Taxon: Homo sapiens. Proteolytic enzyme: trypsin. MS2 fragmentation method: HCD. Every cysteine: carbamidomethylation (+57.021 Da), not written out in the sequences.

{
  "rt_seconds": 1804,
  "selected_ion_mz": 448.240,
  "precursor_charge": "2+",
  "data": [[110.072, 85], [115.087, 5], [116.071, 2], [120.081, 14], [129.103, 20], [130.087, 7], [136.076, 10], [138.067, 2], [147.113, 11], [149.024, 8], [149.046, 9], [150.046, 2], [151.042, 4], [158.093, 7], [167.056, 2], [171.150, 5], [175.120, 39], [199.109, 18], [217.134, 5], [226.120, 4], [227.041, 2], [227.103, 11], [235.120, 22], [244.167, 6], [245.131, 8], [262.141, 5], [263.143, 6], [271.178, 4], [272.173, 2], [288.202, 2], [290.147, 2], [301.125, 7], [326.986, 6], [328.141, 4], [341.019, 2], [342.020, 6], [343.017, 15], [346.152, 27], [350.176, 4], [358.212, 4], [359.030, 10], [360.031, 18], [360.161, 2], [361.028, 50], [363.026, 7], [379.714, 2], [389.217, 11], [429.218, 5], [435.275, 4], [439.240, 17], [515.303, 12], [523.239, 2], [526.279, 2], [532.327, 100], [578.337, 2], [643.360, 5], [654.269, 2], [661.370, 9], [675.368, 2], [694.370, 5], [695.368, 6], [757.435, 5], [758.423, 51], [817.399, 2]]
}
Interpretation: HPQ[+0.9840]PFLR - 0.90
Modifications: deamidation on Q3; Molecular formula: C42H62N12O10; Calculated monoisotopic mass: 894.4712 Da; Precursor neutral mass: 894.465 Da
Interpreted peaks: 532.327 (y4), 110.072 (immonium H), 758.423 (y6), 175.120 (y1), 346.152 (b3-H2O), 235.120 (b2), 199.109 (internal PQ[+0.9840]-CO), 439.240 (precursor-H2O++), 120.081 (immonium F), 515.303 (y4-NH3), 227.103 (internal PQ[+0.9840]), 661.370 (y5), 245.131 (internal PF), 158.093 (y1-NH3), 217.134 (internal PF-CO), 358.212 (internal PFL), 271.178 (y2-NH3), 435.275 (y3), 379.714 (y6++), 288.202 (y2)